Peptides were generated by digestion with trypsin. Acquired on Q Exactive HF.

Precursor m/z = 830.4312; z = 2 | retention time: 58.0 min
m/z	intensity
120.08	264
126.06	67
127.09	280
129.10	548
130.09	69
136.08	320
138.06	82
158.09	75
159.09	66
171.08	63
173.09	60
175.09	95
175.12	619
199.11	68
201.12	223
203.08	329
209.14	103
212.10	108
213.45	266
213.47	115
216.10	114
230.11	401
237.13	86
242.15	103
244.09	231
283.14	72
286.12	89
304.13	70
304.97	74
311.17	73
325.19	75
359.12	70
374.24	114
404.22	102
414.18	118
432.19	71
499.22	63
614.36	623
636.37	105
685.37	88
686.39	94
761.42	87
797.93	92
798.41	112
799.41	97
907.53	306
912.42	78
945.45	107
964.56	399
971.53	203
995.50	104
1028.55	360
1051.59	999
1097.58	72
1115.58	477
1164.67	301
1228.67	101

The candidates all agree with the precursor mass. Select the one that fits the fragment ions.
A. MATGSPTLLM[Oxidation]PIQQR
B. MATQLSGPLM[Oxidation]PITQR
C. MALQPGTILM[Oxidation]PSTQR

B, peptide MATQLSGPLM[Oxidation]PITQR. Match counts for b and y ions: 3 for A, 10 for B and 3 for C.

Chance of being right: 0.99
Annotated peaks: 175.12 [y1]; 404.22 [y3]; 614.36 [y5]; 971.53 [y8]; 1028.55 [y9]; 1115.58 [y10]; 1228.67 [y11]; 203.08 [b2]; 304.13 [b3]; 432.19 [b4]; 158.09 [y1-NH3]; 907.53 [y8-CH4SO]; 964.56 [y9-CH4SO]; 1051.59 [y10-CH4SO]; 1097.58 [y10-H2O]; 1164.67 [y11-CH4SO]; 286.12 [b3-H2O]; 414.18 [b4-H2O]; 175.09 [a2]